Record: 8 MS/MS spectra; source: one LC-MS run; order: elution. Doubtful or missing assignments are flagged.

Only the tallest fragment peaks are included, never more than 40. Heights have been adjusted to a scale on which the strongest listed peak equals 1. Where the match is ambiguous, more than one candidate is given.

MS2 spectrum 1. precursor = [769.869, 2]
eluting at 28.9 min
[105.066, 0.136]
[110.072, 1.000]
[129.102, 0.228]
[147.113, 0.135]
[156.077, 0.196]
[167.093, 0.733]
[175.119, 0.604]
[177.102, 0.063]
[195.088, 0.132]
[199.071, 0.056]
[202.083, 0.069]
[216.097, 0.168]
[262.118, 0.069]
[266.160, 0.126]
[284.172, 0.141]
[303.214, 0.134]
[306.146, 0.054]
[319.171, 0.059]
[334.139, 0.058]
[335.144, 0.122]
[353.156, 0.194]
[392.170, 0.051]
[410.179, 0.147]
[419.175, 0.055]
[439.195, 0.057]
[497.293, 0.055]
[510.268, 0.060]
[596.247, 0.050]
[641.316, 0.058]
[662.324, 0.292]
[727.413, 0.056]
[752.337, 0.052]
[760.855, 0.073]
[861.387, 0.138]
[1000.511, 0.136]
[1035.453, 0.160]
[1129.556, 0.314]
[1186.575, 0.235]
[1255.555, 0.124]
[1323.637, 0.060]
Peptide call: SQHGESESTVH[Carbamidomethyl]KR
How sure: likely, 65%
Next best: SQHGESE[Carbamidomethyl]STVHKR (long shot, 5%); something else (long shot, 30%)
Positional isomers that this scan does not fully resolve.
Interpreted peaks for the leading candidate:
  110.072 imm(H)
  167.093 internal HG-CO
  175.119 y1
  1129.556 y9
  662.324 y11^2
  1186.575 y10
  353.156 b3
  216.097 b2
  410.179 b4
  1000.511 y8
  303.214 y2
  195.088 internal HG
  335.144 b3-H2O
  760.855 p-H2O^2
  1323.637 y11
  199.071 b2-NH3
  497.293 y3
  392.170 b4-H2O

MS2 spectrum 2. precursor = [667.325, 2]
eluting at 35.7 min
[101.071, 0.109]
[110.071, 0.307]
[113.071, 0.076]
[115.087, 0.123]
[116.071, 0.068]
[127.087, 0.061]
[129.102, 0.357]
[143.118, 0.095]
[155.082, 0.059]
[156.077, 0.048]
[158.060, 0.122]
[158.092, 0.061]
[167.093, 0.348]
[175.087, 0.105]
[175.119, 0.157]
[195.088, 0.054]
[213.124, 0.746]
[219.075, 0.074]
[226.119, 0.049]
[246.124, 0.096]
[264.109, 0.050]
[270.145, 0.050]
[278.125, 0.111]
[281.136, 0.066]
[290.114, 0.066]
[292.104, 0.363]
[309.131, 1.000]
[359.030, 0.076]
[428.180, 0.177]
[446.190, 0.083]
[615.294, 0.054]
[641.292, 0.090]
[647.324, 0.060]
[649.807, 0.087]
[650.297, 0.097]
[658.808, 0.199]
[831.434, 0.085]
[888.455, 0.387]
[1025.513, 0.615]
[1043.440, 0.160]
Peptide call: NH[Carbamidomethyl]HGSAQEQLR
How sure: long shot, 35%
Next best: something else (likely, 65%)
Interpreted peaks:
  309.131 b2
  1025.513 y9
  888.455 y8
  292.104 b2-NH3
  167.093 internal HG-CO
  110.071 imm(H)
  658.808 p-NH3^2
  428.180 b3-H2O
  175.119 y1
  101.071 imm(Q)
  831.434 y7
  446.190 b3
  281.136 a2
  158.092 y1-NH3
  195.088 internal HG

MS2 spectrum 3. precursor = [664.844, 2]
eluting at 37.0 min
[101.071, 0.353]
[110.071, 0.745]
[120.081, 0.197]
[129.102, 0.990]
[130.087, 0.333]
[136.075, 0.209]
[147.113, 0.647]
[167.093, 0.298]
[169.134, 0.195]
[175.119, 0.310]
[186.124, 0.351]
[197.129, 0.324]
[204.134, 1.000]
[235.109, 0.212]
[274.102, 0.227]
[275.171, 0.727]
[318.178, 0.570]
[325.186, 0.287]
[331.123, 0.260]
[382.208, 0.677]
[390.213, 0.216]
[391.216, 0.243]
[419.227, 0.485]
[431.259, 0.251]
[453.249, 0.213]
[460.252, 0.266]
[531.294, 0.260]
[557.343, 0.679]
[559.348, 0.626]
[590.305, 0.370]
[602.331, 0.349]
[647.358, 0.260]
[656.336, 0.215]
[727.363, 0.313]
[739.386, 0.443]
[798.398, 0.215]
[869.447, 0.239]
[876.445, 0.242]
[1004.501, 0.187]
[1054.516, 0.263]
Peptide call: [Delta:H(2)C(2)]-LGQGAHHAAGQAGK
How sure: very likely, 90%
Monoisotopic mass: 1327.6745 Da
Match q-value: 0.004
Interpreted peaks:
  204.134 y2
  129.102 y1-H2O
  110.071 imm(H)
  275.171 y3
  382.208 b4
  147.113 y1
  739.386 y8
  590.305 b6
  101.071 imm(Q)
  186.124 y2-H2O
  602.331 y7
  130.087 y1-NH3
  197.129 b2
  727.363 b7
  325.186 b3
  460.252 y5
  1054.516 b11
  531.294 y6
  876.445 y9
  869.447 b9
  656.336 p-NH3^2
  798.398 b8
  453.249 b5
  169.134 a2
  1004.501 y11

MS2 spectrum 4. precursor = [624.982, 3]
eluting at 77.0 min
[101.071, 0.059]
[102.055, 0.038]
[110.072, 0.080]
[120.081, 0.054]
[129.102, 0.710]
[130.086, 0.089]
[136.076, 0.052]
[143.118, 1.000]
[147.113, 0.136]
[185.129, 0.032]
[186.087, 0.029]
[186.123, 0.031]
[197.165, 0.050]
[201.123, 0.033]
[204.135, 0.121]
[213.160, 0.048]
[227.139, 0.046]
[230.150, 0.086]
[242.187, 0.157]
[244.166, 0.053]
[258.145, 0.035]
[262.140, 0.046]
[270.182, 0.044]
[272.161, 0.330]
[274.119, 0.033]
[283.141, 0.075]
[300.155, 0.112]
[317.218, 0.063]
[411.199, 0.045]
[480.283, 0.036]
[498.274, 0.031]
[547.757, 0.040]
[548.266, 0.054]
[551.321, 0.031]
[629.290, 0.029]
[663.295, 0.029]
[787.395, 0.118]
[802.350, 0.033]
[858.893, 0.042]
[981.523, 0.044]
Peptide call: [Carbamidomethyl]-LEPGQQC[Carbamidomethyl]LTTHAYLGK
How sure: toss-up, 40%
Next best: something else (toss-up, 60%)
Interpreted peaks:
  143.118 a1
  129.102 y1-H2O
  272.161 a2
  147.113 y1
  204.135 y2
  787.395 y14^2
  300.155 b2
  130.086 y1-NH3
  110.072 imm(H)
  283.141 internal PGQ
  317.218 y3
  101.071 imm(Q)
  136.076 imm(Y)
  411.199 internal PGQQ
  102.055 imm(E)
  480.283 y4
  551.321 y5
  186.123 y2-H2O
  186.087 internal GQ

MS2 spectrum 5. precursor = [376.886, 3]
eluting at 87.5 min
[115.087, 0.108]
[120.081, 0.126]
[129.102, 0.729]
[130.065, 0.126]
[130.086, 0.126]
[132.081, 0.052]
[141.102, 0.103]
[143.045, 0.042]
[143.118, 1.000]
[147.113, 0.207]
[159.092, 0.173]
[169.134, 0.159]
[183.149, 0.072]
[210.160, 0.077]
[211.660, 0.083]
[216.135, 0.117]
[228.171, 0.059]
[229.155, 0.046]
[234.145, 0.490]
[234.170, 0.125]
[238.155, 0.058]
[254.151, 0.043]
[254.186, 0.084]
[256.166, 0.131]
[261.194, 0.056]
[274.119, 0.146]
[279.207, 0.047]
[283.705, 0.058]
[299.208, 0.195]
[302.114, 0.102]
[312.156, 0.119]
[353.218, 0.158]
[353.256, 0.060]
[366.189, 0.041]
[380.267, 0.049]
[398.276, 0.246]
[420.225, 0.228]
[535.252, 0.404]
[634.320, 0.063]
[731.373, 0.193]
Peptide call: [Carbamidomethyl]-IKVPVDWSK
How sure: likely, 70%
Next best: something else (long shot, 30%)
Interpreted peaks:
  143.118 a1
  129.102 y1-H2O
  234.145 y2
  535.252 y4
  398.276 b3
  420.225 y3
  147.113 y1
  299.208 b2
  731.373 y6
  159.092 imm(W)
  274.119 internal WS
  130.086 y1-NH3
  312.156 internal PVD
  216.135 y2-H2O
  141.102 b2-H2O^2
  302.114 internal DW
  634.320 y5
  228.171 internal KV
  380.267 b3-H2O
  366.189 y6^2

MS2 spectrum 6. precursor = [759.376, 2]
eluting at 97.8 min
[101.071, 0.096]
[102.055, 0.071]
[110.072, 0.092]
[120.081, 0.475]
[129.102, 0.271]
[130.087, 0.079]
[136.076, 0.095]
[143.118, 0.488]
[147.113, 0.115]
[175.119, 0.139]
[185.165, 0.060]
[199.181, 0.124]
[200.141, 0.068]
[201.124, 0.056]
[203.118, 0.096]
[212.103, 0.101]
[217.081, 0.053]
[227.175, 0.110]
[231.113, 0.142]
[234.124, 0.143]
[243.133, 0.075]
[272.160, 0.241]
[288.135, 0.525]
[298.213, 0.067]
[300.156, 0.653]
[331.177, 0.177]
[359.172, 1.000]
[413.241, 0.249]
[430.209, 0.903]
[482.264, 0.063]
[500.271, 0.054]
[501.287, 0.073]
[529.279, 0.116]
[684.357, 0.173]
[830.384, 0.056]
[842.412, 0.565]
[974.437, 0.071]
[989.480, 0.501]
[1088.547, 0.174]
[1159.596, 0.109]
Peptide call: [Delta:H(2)C(2)]-FGGAAVFPNQEQAR
How sure: very likely, 90%
Monoisotopic mass: 1516.7423 Da
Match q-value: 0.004
Interpreted peaks:
  359.172 b4
  430.209 b5
  842.412 y7
  288.135 b3
  989.480 y8
  120.081 imm(F)
  331.177 a4
  1088.547 y9
  231.113 b2
  175.119 y1
  529.279 b6
  1159.596 y10
  212.103 internal PN
  203.118 a2
  101.071 imm(Q)
  102.055 imm(E)

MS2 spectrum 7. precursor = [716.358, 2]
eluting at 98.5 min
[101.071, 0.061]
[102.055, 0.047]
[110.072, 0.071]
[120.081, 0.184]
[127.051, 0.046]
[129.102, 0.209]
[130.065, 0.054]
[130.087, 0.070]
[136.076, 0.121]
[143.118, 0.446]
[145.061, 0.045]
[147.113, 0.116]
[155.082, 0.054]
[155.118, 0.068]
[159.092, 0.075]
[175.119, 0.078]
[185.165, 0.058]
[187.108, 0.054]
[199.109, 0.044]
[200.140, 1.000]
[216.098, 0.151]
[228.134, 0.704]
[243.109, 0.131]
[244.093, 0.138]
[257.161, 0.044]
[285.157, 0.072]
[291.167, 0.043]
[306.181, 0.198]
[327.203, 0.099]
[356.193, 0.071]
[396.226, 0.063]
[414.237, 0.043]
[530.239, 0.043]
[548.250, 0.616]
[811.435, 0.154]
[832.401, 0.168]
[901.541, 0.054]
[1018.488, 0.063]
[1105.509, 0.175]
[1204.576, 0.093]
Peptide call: [Carbamidomethyl]-GLVSWGNIPC[Carbamidomethyl]GSK
How sure: likely, 70%
Next best: something else (long shot, 30%)
Interpreted peaks:
  200.140 a2
  228.134 b2
  548.250 y5
  129.102 y1-H2O
  1105.509 y10
  832.401 y8
  147.113 y1
  327.203 b3
  1204.576 y11
  159.092 imm(W)
  285.157 internal GNI
  130.087 y1-NH3
  1018.488 y9
  396.226 b4-H2O
  187.108 internal VS
  127.051 internal GS-H2O
  145.061 internal GS
  291.167 y3
  414.237 b4
  530.239 y5-H2O

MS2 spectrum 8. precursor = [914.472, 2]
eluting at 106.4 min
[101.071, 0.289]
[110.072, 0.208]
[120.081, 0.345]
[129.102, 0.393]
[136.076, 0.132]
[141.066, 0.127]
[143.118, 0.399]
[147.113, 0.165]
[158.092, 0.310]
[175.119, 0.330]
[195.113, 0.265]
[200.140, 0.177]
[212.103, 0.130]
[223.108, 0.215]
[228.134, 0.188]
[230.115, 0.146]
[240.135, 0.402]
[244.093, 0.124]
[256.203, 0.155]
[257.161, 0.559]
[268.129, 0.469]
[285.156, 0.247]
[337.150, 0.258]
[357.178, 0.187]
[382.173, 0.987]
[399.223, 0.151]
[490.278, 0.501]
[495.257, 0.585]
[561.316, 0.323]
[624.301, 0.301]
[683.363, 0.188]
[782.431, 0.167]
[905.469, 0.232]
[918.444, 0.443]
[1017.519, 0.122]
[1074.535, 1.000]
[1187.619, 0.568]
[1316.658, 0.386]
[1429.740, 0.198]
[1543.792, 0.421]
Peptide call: unknown

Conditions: Material from Homo sapiens was analysed. The sample: material: skin stratum corneum (tape strip); clinical group: actinic keratosis lesion. Proteins were subjected to digestion with trypsin. Fragmentation: HCD; instrument: Q Exactive.